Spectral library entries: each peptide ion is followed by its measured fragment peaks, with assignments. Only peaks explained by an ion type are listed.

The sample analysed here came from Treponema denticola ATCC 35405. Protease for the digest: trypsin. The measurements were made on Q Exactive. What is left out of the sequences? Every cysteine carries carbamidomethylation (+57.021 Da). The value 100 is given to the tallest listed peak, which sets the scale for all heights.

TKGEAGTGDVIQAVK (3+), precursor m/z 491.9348
129.102  100 (y(1)-18);
130.086  33 (y(1)-17);
147.113  50 (y(1));
212.138  7 (b(2)-18);
228.170  2 (y(2)-18);
230.150  15 (b(2));
246.181  22 (y(2));
256.093  4 (int(TGD-18));
258.109  5 (int(GEA));
269.160  6 (b(3)-18);
272.124  8 (int(GDV));
274.103  7 (int(TGD));
287.172  4 (b(3));
299.171  13 (int(QAV));
313.187  34 (int(IQA));
315.130  4 (int(GEAG));
317.218  32 (y(3));
331.125  4 (int(GTGD));
341.219  6 (int(VIQ));
343.161  7 (b(8)-17^2);
400.182  2 (b(9)-18^2);
412.255  13 (int(VIQA));
416.218  7 (b(4));
427.268  17 (y(4)-18);
428.251  26 (y(4)-17);
445.277  30 (y(4));
469.243  2 (b(5)-18);
487.251  7 (b(5));
526.262  6 (b(6)-18);
544.273  8 (b(6));
558.362  55 (y(5));
627.309  5 (b(7)-18);
645.319  2 (b(7));
657.430  12 (y(6));
799.354  15 (b(9)-18);
817.369  19 (b(9));
829.475  8 (y(8));
898.425  6 (b(10)-18)
Estimated probability: 99%

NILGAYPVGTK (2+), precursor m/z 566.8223
129.066  2 (int(GA));
129.102  33 (y(1)-18);
130.086  10 (y(1)-17);
136.076  18 (Imm-Y);
141.066  1 (int(GT-18));
147.113  15 (y(1));
159.077  1 (int(GT));
169.134  9 (int(PV-28));
171.113  5 (int(LG));
197.129  9 (int(PV));
199.180  3 (int(IL-28));
200.139  100 (a(2));
227.174  1 (int(IL));
228.134  22 (b(2));
233.129  3 (int(YP-28));
242.150  5 (y(5)-18^2);
248.161  3 (y(2));
254.150  6 (int(PVG));
261.123  3 (int(YP));
287.171  3 (y(3)-18);
292.130  3 (int(GAY));
305.182  20 (y(3));
341.218  4 (b(3));
355.199  4 (int(PVGT));
389.181  3 (int(GAYP));
404.250  4 (y(4));
483.293  7 (y(5)-18);
501.303  45 (y(5));
646.359  1 (y(6)-18);
664.367  7 (y(6));
735.403  3 (y(7));
774.422  1 (y(8)-18);
792.424  15 (y(8));
905.508  8 (y(9))
Estimated probability: 99%

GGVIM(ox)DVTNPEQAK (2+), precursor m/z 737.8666
129.102  100 (y(1)-18);
130.086  30 (y(1)-17);
147.113  55 (y(1));
186.124  15 (a(3));
200.138  7 (y(2)-18);
201.123  26 (y(2)-17);
214.119  67 (b(3));
218.150  16 (y(2));
299.208  13 (a(4));
327.201  8 (b(4));
328.197  10 (y(3)-18);
329.181  18 (y(3)-17);
346.208  16 (y(3));
355.161  33 (int(PEQ));
362.136  17 (int(M(ox)DV));
376.153  21 (int(IM(ox)D));
410.236  10 (b(5)-64);
426.199  14 (int(PEQA));
555.278  8 (y(5)-17);
572.305  99 (y(5));
686.349  21 (y(6));
787.394  41 (y(7));
886.464  17 (y(8));
1001.489  33 (y(9));
1084.523  24 (y(10)-64);
1148.532  12 (y(10))
Estimated probability: 99%